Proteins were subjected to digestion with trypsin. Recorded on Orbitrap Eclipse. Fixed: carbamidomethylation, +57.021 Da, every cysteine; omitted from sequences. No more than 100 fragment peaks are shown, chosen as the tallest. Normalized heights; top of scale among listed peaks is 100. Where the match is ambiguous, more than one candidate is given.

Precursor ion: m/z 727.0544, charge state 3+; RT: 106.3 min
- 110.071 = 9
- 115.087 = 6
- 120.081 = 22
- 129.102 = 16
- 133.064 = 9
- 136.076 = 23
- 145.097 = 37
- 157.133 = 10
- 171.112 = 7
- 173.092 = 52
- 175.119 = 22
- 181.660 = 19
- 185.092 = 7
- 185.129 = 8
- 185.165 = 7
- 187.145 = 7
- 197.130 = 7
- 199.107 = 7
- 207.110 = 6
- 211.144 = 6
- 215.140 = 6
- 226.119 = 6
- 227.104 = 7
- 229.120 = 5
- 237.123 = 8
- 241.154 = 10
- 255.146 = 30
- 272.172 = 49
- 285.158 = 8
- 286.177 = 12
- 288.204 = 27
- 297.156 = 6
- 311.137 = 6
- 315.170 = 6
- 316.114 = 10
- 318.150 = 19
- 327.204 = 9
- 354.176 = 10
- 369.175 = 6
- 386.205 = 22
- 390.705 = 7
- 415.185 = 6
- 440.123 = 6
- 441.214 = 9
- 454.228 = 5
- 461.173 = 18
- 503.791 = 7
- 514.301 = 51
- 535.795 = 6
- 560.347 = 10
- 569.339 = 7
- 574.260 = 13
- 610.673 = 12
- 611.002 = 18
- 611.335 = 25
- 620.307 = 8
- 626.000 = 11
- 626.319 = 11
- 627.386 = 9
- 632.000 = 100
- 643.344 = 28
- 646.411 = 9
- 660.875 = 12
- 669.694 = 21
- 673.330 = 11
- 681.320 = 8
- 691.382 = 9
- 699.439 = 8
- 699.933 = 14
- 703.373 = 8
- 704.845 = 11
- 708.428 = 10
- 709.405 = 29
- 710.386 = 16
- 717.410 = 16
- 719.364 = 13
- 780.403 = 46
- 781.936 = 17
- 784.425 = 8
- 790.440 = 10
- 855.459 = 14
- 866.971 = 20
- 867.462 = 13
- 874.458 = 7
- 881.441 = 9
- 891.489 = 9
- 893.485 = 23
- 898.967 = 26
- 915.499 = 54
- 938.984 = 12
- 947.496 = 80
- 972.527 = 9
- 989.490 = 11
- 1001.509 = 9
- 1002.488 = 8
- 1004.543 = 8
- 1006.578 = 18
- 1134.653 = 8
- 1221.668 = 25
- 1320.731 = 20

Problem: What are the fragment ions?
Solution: 175.119 [y1] | 288.204 [y2] | 514.301 [y4] | 643.344 [y5] | 780.403 [y6] | 390.705 [y6++] | 893.485 [y7] | 1006.578 [y8] | 503.791 [y8++] | 1221.668 [y10] | 611.335 [y10++] | 1320.731 [y11] | 660.875 [y11++] | 717.410 [y12++] | 781.936 [y13++] | 855.459 [y14++] | 898.967 [y15++] | 947.496 [y16++] | 632.000 [y16+++] | 669.694 [y17+++] | 173.092 [b2] | 286.177 [b3] | 626.319 [y5-NH3] | 866.971 [y15-CH4SO++] | 915.499 [y16-CH4SO++] | 938.984 [y16-NH3++] | 145.097 [a2] | 297.156 [int(VSQ-H2O)] | 315.170 [int(VSQ)] | 461.173 [int(PSM(+15.99)E)] | 574.260 [int(PSM(+15.99)EI)] | 673.330 [int(PSM(+15.99)EIV)] | 110.071 [immonium H]

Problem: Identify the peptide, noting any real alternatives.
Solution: TALPSM(+15.99)EIVSQLLHEPELR (99%)